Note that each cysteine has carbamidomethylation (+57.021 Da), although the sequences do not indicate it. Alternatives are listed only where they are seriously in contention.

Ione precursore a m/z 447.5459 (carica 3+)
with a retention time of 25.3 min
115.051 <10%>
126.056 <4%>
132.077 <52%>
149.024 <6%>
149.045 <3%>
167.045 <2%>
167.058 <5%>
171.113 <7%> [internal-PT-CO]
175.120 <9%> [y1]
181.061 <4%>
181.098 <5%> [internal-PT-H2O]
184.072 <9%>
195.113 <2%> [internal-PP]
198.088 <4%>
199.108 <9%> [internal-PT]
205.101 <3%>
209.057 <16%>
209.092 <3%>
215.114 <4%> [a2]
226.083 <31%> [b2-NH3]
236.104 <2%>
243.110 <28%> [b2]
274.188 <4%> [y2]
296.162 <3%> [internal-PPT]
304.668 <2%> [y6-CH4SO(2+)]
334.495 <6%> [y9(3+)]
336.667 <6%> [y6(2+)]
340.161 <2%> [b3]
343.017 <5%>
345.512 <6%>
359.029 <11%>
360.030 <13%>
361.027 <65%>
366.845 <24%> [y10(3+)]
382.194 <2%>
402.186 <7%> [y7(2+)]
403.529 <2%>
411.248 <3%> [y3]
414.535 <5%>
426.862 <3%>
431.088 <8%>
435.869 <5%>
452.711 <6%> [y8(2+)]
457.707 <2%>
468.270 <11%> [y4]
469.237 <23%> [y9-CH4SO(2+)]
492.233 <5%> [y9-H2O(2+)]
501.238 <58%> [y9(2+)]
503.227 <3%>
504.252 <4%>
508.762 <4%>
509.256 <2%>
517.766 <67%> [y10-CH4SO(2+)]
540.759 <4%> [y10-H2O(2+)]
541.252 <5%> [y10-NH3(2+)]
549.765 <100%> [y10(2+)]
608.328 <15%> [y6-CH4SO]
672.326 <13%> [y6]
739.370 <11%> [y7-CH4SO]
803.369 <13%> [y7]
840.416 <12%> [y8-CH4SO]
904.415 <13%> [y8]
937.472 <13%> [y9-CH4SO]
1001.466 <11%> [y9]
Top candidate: NQPPTMGM[Oxidation]GHVR (prob. 0.99)
Chemical formula: C54H89N19O17S2
Explained intensity: 67%
Observed mass: 1339.616 Da
Order not fixed by the main ion series: N1-Q2, G7-M8

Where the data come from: Source species: Homo sapiens. Protease for the digest: trypsin. Fragmentation | HCD.